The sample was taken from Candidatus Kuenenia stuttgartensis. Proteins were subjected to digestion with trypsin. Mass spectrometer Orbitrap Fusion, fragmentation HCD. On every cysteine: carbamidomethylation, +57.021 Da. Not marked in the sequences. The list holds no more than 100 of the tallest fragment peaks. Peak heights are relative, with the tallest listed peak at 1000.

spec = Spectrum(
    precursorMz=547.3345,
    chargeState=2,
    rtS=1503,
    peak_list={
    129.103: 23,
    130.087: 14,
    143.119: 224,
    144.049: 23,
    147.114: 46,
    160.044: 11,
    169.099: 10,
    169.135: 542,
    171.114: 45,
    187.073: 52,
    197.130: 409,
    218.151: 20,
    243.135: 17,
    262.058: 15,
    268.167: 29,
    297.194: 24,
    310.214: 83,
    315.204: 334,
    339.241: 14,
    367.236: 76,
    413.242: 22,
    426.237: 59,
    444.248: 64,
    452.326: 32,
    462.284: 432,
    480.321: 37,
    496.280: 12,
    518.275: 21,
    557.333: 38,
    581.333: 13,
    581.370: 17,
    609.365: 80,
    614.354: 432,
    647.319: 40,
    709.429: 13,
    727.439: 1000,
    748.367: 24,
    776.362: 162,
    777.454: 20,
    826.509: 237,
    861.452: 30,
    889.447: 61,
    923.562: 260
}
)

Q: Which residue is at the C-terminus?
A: Lysine (K)

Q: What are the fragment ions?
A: y1 +K at 147.114, y2 +A at 218.151, y3 +P at 315.204, y4 +E at 444.248, y5 +I at 557.333, y6 +G at 614.354, y7 +L at 727.439, y8 +V at 826.509, y9 +P at 923.562, y9(2+) at 462.284, b2 +GI at 171.114, b3 +P at 268.167, b4 +V at 367.236, b5 +L at 480.321, y1-18 at 129.103, y1-17 at 130.087, y3-18 at 297.194, y4-18 at 426.237, y7-18 at 709.429, a2 at 143.119, a4 at 339.241, a5 at 452.326, internal-PA at 169.099, internal-PV-28 at 169.135, internal-PV at 197.130, internal-IE at 243.135, internal-IPV at 310.214, internal-LGIE at 413.242, internal-PVLGIE at 609.365

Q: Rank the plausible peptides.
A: GIPVLGIEPAK (confidence 99%)

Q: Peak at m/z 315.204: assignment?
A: m/z 315.204 = y3; the last 3 residues (PAK), charge 1+.

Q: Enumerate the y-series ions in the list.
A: y1, y2, y3, y4, y5, y6, y7, y8 and y9.